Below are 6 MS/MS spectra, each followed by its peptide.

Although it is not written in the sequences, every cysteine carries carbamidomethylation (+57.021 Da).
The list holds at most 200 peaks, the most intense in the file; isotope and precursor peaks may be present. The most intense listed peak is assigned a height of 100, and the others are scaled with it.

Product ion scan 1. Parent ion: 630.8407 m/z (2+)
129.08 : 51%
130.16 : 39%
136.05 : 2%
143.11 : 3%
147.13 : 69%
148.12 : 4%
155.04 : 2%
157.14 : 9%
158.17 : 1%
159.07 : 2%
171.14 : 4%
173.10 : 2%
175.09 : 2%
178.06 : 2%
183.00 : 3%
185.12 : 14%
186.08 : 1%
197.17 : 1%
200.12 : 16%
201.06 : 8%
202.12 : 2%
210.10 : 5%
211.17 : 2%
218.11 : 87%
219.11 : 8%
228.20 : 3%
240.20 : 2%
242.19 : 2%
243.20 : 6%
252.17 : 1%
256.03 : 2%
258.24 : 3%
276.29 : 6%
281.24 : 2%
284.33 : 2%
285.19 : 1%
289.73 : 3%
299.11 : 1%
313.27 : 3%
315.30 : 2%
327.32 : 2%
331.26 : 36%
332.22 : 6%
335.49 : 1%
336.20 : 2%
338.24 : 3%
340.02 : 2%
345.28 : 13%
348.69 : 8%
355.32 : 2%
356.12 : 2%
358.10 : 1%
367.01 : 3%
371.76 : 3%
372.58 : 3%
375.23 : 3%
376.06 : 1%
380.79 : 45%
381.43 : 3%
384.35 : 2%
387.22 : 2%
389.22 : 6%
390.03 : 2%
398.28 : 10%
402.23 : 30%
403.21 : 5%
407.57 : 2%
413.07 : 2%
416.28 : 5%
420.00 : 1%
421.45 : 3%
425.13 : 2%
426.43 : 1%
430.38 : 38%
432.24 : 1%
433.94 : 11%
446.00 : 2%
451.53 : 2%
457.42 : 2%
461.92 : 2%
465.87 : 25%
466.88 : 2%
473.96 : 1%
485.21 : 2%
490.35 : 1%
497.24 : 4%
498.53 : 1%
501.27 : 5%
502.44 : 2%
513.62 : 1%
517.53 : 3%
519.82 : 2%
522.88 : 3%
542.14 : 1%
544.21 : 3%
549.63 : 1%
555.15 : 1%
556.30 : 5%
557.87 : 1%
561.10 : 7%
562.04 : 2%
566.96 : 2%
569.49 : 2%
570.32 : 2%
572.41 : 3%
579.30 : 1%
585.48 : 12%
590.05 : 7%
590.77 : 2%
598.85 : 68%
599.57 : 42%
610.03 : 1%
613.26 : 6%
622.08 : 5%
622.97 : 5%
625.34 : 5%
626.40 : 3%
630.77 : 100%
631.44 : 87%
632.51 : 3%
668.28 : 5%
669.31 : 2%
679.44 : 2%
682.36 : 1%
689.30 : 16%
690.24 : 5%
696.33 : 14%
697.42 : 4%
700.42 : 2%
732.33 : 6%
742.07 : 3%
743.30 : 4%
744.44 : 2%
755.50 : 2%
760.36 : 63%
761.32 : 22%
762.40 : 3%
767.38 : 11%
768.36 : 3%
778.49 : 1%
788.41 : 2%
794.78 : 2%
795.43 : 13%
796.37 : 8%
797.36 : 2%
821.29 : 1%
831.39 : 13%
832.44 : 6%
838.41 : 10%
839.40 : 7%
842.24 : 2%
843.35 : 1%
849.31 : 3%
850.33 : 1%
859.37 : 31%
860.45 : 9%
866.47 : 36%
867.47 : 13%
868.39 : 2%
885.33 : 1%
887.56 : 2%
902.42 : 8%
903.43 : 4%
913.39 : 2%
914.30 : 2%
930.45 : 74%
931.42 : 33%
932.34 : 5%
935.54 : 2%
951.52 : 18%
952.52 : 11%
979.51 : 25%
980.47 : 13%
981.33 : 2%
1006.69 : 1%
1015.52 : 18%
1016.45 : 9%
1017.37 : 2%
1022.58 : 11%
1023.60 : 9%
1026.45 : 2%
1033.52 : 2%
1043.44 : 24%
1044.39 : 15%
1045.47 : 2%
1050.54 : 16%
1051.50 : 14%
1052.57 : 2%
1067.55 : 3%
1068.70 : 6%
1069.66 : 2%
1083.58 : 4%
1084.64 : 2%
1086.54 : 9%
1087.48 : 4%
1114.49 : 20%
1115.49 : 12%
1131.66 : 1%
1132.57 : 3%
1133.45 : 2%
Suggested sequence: RAM[+15.9949]GEQAVALAK, probability 0.99
PTMs: oxidation on M3 | Molecular formula: C52H93N17O17S | Taxon: Rattus norvegicus | Stretches of unproven order: R1-A2, G4-E5
Peak labels: 129.08: a1, 147.13: y1, 200.12: a2 or y2-H2O, 210.10: b2-H2O, 218.11: y2, 228.20: b2, 331.26: y3, 345.28: b6^2+, 375.23: b3, 380.79: b7^2+, 402.23: y4, 403.21: y4 13C, 430.38: b8^2+, 465.87: b9^2+, 501.27: y5, 502.44: y5 13C, 544.21: b5-NH3, 561.10: b5, 562.04: b5 13C, 572.41: y6, 689.30: b6, 690.24: b6 13C, 743.30: b7-NH3, 744.44: b7-NH3 13C, 760.36: b7, 761.32: b7 13C, 831.39: a8, 859.37: b8, 860.45: b8 13C, 902.42: a9, 930.45: b9, 931.42: b9 13C, 1015.52: y10-H2O or a10, 1026.45: b10-NH3, 1043.44: b10, 1044.39: b10 13C, 1086.54: y11-H2O or a11, 1114.49: b11, 1115.49: b11 13C

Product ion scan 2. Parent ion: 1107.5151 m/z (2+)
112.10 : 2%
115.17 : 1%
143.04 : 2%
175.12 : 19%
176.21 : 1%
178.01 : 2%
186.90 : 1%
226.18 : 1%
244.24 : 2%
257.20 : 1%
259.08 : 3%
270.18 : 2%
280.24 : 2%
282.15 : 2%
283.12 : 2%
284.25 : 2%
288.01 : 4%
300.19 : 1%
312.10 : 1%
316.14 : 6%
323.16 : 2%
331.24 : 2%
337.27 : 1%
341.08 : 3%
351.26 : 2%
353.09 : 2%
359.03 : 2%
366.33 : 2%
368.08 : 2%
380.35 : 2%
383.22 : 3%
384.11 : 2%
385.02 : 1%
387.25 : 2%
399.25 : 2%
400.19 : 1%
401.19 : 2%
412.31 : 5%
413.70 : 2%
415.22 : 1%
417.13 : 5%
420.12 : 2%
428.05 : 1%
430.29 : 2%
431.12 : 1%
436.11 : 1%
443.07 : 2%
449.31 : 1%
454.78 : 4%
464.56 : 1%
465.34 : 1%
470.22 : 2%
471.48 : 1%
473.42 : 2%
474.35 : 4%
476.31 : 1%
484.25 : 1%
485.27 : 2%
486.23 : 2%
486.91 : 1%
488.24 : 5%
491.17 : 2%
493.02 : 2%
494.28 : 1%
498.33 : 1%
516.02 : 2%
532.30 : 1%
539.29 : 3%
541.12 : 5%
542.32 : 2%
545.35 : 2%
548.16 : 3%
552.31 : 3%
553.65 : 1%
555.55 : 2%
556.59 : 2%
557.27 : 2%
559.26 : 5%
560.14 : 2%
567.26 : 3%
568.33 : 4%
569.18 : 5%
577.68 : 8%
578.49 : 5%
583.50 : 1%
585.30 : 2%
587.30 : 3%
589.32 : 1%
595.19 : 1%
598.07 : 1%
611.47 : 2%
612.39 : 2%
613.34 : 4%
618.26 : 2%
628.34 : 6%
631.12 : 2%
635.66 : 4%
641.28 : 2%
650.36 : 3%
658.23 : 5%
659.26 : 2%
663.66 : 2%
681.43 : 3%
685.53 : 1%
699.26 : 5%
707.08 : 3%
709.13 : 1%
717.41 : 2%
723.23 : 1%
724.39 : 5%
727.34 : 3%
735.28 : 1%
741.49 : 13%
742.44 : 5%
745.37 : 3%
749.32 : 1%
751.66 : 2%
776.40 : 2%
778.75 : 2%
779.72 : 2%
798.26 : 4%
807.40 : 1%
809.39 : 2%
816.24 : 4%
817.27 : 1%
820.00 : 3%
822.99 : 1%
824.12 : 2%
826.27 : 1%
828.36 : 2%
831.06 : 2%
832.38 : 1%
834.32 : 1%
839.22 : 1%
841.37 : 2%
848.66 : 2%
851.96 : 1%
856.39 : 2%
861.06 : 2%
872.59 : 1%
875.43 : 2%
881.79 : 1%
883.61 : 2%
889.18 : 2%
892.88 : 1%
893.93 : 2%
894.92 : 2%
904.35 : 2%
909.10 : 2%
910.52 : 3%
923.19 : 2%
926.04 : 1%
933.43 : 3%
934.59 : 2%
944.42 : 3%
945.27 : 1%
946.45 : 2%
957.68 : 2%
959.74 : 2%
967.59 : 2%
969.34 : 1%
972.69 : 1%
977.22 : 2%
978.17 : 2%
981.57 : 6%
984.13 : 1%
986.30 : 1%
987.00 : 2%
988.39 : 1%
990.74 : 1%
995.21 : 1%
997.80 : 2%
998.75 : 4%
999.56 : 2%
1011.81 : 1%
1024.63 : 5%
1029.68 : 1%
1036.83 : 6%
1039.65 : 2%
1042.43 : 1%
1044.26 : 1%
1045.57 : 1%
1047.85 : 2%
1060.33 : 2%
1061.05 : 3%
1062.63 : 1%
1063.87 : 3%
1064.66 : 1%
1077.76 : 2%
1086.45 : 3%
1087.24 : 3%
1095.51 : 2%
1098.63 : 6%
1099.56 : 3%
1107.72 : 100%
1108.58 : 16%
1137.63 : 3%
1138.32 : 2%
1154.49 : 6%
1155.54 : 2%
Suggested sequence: AATGEEVSAEDLGGADLHCRR, probability 0.99
PTMs: only the fixed ones | Molecular formula: C88H144N30O35S | Stretches of unproven order: G4-E5, A9-D11, L12-A15
Peak labels: 115.17: a2, 143.04: b2, 175.12: y1, 226.18: b3-H2O, 244.24: b3, 283.12: b4-H2O, 331.24: y2, 430.29: b5, 491.17: y3, 559.26: b6, 560.14: b6 13C, 577.68: y10^2+, 628.34: y4, 658.23: b7, 659.26: b7 13C, 724.39: y5-NH3, 727.34: b8-H2O, 741.49: y5, 742.44: y5 13C, 745.37: b8, 856.39: y6, 1036.83: y19^2+, 1042.43: b11-H2O, 1098.63: p-H2O^2+, 1154.49: y10

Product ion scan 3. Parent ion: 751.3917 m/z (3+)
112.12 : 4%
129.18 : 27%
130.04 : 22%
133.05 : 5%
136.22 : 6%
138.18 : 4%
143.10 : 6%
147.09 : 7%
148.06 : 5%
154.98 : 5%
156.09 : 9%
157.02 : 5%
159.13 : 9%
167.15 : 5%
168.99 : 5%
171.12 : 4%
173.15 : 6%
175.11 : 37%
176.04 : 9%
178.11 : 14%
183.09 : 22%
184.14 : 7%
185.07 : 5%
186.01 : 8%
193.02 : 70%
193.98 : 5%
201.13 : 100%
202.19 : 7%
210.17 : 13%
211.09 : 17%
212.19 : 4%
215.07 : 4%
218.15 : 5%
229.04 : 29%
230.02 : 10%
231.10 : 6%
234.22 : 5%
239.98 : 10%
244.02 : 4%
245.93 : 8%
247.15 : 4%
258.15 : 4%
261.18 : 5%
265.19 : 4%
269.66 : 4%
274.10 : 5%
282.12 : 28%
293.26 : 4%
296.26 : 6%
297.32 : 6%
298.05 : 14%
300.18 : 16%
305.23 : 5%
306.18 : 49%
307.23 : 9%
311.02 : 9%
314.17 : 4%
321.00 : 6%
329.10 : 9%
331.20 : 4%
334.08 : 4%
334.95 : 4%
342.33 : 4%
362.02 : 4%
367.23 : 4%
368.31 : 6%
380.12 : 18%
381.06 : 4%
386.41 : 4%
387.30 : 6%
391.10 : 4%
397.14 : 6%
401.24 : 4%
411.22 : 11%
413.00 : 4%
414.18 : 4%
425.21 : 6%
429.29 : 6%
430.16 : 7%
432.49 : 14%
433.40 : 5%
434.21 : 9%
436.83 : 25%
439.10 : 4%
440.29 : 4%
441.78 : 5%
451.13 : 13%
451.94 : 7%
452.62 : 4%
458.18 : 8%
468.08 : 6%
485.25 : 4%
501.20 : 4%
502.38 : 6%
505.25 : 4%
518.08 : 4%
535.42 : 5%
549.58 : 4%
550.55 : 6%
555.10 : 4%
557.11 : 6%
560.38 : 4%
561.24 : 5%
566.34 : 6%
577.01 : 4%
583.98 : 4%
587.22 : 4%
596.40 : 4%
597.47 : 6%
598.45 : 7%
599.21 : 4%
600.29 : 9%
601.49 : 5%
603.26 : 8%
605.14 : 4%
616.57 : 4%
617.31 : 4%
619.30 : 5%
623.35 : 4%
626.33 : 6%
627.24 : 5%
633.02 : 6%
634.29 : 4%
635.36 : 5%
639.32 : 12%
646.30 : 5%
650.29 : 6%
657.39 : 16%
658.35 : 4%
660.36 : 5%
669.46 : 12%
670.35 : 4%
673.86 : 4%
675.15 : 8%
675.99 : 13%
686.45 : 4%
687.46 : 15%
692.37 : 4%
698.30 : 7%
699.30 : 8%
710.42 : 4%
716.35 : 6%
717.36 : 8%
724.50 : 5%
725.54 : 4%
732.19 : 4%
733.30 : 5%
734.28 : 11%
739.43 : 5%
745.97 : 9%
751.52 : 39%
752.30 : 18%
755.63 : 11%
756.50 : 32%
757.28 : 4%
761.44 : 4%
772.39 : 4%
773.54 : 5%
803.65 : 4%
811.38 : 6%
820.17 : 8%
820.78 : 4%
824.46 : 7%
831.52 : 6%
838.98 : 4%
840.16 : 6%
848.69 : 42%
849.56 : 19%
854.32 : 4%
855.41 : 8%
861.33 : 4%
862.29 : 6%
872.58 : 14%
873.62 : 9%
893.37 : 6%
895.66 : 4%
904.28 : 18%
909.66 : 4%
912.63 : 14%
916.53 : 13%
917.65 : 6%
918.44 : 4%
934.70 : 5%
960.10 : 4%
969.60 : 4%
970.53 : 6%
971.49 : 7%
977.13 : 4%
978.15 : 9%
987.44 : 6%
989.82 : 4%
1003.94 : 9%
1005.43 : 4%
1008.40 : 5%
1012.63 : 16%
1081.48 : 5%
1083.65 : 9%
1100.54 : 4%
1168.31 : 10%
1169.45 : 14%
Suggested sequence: EVAEQGKHCILDVSANAVRR, probability 0.99
PTMs: only the fixed ones | Molecular formula: C93H158N32O31S | Stretches of unproven order: E1-V2, K7-H8, C9-I10, V13-S14, A15-V18
Peak labels: 175.11: y1, 201.13: a2, 211.09: b2-H2O, 229.04: b2, 282.12: b3-H2O, 300.18: b3, 331.20: y2, 411.22: b4-H2O, 429.29: b4, 436.83: y8^2+, 669.46: y6-NH3 or y18-H2O^3+, 686.45: y6, 687.46: y12^2+, 820.17: y14^2+, 848.69: y15^2+, 855.41: y8-NH3, 872.58: y8, 873.62: y8 13C, 912.63: y16^2+, 987.44: y9, 1012.63: y18^2+, 1100.54: y10

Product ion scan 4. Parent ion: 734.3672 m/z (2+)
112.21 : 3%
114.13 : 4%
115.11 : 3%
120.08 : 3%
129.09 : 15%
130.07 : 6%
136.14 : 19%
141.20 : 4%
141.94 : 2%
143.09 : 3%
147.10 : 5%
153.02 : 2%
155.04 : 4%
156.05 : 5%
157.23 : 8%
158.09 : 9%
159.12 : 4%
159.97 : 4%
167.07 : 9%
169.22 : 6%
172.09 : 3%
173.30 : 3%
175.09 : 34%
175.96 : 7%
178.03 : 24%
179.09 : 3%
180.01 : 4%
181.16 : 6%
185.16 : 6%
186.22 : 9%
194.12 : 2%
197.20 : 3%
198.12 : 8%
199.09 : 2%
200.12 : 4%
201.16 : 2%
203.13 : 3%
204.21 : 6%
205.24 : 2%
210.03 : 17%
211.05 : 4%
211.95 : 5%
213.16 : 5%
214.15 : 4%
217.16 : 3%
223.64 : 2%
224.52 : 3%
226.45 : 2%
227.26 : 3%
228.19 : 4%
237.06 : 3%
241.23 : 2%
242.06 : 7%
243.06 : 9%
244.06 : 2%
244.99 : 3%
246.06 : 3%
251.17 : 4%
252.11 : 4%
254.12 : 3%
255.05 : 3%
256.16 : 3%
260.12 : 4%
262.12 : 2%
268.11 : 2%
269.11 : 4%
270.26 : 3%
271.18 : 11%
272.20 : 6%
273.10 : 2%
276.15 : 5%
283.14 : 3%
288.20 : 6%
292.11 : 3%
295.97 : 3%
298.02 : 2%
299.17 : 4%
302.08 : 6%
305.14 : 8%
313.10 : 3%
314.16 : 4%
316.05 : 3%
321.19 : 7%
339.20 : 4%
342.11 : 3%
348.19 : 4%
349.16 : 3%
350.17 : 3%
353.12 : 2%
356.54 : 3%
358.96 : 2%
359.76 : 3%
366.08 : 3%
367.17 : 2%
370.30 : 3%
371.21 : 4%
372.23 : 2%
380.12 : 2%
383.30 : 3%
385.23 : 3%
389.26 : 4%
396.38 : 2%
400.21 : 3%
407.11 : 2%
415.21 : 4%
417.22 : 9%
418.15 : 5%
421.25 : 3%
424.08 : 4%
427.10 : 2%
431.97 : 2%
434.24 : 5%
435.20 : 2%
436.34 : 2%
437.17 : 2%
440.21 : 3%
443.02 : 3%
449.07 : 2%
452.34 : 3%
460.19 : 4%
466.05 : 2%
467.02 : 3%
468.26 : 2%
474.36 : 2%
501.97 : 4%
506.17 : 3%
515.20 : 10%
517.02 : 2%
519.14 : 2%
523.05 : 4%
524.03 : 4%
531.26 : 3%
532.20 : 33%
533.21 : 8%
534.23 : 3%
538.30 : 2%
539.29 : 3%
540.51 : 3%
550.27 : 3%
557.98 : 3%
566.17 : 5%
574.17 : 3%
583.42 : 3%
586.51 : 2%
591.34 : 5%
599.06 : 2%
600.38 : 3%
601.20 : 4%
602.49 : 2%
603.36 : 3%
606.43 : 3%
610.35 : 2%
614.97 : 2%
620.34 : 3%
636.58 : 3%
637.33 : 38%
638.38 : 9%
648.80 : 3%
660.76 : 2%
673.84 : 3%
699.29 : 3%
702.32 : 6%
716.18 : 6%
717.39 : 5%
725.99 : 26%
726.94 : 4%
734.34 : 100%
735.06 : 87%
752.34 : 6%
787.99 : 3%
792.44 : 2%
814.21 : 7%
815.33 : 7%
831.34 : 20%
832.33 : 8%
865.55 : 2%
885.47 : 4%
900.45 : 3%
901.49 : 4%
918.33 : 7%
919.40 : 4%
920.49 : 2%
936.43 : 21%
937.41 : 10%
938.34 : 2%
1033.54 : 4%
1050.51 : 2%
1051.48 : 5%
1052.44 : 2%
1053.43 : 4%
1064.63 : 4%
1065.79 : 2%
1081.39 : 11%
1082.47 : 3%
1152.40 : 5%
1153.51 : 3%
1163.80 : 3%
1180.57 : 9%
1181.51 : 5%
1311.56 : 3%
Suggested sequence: RMEDALDSYVIR, probability 0.99
PTMs: none | Molecular formula: C62H102N18O21S | Taxon: Rattus norvegicus | Stretches of unproven order: V10-I11
Peak labels: 129.09: a1, 136.14: imm Y, 158.09: y1-NH3, 175.09: y1, 260.12: a2, 271.18: y2-NH3 or b2-NH3, 389.26: a3, 400.21: b3-NH3, 417.22: b3, 515.20: b4-NH3, 532.20: b4, 533.21: b4 13C, 550.27: y4, 603.36: b5, 620.34: y5-NH3, 637.33: y5, 638.38: y5 13C, 699.29: b6-NH3, 752.34: y6, 831.34: b7, 832.33: b7 13C, 865.55: y7, 918.33: b8, 936.43: y8, 937.41: y8 13C, 1033.54: y9-H2O, 1051.48: y9, 1052.44: y9 13C, 1081.39: b9, 1082.47: b9 13C, 1180.57: y10, 1181.51: y10 13C, 1311.56: y11

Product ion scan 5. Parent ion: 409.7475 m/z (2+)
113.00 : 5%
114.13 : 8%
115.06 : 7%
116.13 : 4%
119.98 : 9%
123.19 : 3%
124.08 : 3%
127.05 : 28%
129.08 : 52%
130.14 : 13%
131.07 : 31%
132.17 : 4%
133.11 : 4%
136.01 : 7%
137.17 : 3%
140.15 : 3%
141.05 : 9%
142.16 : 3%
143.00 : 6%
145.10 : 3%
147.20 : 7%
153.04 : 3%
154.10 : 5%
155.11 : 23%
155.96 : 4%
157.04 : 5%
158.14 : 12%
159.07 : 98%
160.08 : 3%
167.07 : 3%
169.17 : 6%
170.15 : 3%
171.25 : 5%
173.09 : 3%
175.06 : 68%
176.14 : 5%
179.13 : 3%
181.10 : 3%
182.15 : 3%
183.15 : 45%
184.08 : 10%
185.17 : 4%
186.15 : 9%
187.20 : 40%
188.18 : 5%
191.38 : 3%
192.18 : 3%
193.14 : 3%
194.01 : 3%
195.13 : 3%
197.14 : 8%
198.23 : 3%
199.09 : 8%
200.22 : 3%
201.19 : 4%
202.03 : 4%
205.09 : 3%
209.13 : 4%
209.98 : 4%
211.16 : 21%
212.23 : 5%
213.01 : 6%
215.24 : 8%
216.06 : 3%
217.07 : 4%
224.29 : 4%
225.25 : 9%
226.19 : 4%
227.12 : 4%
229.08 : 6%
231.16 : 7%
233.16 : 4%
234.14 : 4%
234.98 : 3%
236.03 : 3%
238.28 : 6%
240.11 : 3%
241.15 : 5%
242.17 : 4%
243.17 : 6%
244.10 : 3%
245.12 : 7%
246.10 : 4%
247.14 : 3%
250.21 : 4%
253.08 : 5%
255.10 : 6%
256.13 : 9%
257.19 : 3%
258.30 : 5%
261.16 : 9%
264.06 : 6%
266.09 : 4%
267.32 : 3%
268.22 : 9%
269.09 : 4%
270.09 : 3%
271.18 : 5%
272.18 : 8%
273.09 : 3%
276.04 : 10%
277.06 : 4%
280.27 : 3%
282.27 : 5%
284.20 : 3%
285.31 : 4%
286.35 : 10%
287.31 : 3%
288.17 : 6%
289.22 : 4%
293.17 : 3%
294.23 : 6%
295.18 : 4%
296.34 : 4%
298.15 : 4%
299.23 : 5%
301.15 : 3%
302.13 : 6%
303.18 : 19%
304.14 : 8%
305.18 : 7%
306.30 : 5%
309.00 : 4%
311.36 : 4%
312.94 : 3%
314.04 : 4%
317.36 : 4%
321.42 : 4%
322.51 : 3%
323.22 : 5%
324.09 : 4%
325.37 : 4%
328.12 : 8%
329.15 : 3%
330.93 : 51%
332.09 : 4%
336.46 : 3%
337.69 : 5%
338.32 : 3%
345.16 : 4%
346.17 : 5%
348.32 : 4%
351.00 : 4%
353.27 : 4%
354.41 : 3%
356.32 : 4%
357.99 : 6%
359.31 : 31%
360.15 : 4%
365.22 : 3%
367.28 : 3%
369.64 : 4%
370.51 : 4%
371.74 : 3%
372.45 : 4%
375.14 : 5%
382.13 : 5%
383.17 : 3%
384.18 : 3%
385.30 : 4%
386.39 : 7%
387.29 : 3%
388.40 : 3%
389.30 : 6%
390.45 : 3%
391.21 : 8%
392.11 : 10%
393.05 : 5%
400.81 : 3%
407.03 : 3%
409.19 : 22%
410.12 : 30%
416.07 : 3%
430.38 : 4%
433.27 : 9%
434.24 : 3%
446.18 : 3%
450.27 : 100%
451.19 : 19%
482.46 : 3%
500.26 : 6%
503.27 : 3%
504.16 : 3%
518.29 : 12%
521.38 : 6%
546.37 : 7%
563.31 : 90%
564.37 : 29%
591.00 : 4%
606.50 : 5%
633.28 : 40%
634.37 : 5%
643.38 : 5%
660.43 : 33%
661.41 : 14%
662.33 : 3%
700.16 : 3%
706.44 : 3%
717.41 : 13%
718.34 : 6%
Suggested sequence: TGPLFKR, probability 0.99
PTMs: none | Molecular formula: C38H63N11O9 | Taxon: Rattus norvegicus | Stretches of unproven order: none
Peak labels: 119.98: imm F, 131.07: a2, 141.05: b2-H2O, 159.07: b2, 175.06: y1, 256.13: b3, 303.18: y2, 330.93: y5^2+, 359.31: y6^2+, 433.27: y3-NH3, 434.24: y3-NH3 13C, 450.27: y3, 451.19: y3 13C, 563.31: y4, 564.37: y4 13C, 660.43: y5, 661.41: y5 13C, 717.41: y6, 718.34: y6 13C

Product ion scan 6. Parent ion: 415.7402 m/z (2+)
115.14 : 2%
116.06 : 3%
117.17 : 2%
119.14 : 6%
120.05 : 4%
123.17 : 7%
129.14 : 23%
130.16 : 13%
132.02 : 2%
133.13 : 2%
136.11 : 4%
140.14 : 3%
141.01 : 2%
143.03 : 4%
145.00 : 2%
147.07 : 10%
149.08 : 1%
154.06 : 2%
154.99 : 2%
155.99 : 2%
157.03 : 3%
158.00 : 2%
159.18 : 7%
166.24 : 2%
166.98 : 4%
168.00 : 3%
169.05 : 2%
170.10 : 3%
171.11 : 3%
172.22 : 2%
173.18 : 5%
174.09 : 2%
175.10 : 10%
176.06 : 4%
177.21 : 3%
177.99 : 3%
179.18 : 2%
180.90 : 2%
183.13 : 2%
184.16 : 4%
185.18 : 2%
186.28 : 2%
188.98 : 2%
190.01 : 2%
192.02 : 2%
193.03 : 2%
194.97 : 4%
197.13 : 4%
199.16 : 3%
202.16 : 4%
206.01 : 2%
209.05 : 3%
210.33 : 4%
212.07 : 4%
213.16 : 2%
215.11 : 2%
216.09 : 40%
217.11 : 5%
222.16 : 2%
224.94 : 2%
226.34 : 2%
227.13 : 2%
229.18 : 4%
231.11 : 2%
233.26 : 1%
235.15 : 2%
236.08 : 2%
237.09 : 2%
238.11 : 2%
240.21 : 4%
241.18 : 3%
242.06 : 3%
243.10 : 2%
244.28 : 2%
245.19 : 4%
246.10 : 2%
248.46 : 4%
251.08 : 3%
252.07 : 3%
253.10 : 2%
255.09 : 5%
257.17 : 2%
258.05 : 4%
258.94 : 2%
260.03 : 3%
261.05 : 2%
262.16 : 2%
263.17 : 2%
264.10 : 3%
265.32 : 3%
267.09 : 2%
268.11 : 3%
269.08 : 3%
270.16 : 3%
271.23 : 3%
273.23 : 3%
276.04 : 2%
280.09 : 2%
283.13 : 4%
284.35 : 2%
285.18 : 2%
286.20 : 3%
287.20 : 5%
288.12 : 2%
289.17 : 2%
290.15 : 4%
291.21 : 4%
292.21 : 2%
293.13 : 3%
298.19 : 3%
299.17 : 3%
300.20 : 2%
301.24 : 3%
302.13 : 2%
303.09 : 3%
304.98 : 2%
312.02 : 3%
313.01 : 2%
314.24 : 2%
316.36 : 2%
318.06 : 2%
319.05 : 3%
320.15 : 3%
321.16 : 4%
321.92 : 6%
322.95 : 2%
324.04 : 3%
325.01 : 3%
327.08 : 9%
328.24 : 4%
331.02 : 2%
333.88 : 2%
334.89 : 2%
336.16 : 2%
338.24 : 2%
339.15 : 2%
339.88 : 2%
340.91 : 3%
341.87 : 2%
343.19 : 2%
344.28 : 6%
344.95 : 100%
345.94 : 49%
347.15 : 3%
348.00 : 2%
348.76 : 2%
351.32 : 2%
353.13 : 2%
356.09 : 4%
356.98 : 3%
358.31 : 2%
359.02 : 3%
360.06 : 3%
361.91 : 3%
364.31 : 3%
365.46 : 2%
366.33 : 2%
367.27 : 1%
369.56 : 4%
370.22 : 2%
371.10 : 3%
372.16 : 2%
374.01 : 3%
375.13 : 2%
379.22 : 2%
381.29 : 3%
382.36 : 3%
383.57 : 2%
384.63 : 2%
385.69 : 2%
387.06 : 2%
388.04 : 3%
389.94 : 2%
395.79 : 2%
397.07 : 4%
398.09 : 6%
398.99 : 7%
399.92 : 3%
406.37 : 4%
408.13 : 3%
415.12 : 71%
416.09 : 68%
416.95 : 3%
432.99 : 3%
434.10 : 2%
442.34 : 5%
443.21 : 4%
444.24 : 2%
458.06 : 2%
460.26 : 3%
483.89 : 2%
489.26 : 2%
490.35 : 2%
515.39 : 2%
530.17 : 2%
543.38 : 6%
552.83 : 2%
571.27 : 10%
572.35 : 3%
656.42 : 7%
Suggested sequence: KELDGLR, probability 0.85
PTMs: none | Molecular formula: C35H63N11O12 | Taxon: Rattus norvegicus | Stretches of unproven order: K1-D4, G5-L6
Peak labels: 175.10: y1, 327.08: y3-H2O, 344.95: y3, 656.42: b6

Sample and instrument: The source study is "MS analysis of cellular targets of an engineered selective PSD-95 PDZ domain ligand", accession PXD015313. The sample was prepared from Rattus norvegicus. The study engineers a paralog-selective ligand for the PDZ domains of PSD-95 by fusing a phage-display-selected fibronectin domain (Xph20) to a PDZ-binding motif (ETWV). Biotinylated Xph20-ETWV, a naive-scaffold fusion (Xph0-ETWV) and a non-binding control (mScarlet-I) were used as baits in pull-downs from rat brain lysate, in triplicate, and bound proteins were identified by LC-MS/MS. Sample conditions: strain: Sprague-Dawley; material: brain lysate pull-down; extract: streptavidin pull-down, in-gel tryptic digest. The digest was prepared with trypsin. Instrument: Orbitrap Fusion Lumos, HCD. Expect fragment mass errors of up to 0.5 m/z.